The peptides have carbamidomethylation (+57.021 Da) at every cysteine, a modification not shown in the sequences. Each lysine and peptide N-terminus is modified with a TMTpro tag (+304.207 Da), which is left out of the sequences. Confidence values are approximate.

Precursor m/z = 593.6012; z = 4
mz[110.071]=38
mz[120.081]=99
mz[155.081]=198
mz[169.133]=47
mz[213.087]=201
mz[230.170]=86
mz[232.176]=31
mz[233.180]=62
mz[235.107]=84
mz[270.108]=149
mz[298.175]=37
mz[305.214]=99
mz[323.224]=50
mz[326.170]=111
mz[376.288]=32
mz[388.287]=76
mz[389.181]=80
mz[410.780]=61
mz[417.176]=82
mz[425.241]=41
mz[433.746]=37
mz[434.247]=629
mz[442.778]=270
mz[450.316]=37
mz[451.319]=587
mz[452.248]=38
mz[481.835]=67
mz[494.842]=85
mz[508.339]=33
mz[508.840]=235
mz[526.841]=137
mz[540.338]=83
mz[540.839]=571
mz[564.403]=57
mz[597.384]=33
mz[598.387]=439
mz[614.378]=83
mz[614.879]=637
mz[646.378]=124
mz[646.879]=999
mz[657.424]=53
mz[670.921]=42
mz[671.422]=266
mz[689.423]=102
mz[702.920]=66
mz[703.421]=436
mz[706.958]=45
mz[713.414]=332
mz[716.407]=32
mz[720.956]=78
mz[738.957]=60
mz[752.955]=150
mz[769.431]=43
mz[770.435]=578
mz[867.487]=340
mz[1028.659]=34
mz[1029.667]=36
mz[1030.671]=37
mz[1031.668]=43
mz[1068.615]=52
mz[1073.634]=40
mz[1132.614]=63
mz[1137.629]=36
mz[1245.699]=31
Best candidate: M[Oxidation]KPVPDLVPGN[Deamidated]FK
Confidence in the match: 99%
Close rivals: none
Formula: C91[13C]21H182N18[15N]6O28S | Monoisotopic mass: 2370.3803 Da | Bond coverage: 10 of 12 | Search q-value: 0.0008 | Source protein: Fibrinogen alpha chain (FGA, P02671) | Protein positions: 226-238 | Taxon: Homo sapiens | Precursor neutral mass: 2370.376 Da | Residues whose order the peaks leave open: P3-V4, P5-D6
Fragment ions:
| m/z | ion |
|---|---|
| 120.081 | immonium F |
| 155.081 | int(PG) |
| 213.087 | int(PD) |
| 270.108 | int(PGN[Deamidated]) |
| 305.214 | tag ion |
| 326.170 | int(PDL) |
| 417.176 | int(PGN[Deamidated]F) |
| 425.241 | int(VPDL) |
| 434.247 | y5 2+ |
| 442.778 | b2 2+ |
| 451.319 | y1 |
| 452.248 | b1 |
| 540.839 | b4 2+ |
| 598.387 | y2 |
| 646.879 | b6 2+ |
| 703.421 | b7 2+ |
| 713.414 | y3 |
| 752.955 | b8 2+ |
| 770.435 | y4 |
| 867.487 | y5 |

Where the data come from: The sample is from Homo sapiens. Protease: trypsin. Spectra were acquired by HCD fragmentation; the instrument was Orbitrap Exploris 480.